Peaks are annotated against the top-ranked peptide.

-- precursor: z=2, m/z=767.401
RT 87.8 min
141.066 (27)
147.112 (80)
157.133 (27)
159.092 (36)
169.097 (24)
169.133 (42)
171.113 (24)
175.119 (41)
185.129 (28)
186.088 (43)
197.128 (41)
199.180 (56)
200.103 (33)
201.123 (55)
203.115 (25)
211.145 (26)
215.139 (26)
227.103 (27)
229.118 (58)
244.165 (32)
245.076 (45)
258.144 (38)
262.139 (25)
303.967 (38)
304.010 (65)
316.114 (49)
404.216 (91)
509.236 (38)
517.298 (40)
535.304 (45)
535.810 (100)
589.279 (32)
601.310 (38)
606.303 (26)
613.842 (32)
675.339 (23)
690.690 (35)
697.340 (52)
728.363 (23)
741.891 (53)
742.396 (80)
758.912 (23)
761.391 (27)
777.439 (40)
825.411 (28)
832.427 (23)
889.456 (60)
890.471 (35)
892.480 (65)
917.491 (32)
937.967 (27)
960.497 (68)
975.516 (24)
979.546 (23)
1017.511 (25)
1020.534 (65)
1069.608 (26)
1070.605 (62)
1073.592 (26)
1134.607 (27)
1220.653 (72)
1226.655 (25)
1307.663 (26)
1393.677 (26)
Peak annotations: 147.112 -> y1, 404.216 -> y4, 517.298 -> y5, 892.480 -> y8, 1020.534 -> y9, 1220.653 -> y11, 186.088 -> b3, 1017.511 -> b10, 258.144 -> y2-H2O
Putative IDs:
- GGAQSLQDFLIGAEK	0.99
Modified residues: none | Elemental formula: C67H108N18O23 | Calculated mass: 1532.7835 Da | Explained intensity: 20% | Bond coverage: 7 of 14 | Source protein: Dystonin (DST, A0AAA9SCC2) | Precursor neutral mass: 1532.787 Da | Stretches of unproven order: G1-A3, S5-L6, D8-L10, G12-E14

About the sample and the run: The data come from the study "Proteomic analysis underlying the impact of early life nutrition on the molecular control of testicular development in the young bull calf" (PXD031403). Taxonomy: Bos taurus. Recorded for this sample: material: testes parenchyma. The protease here was trypsin. Acquisition details: instrument Q Exactive, fragmentation HCD.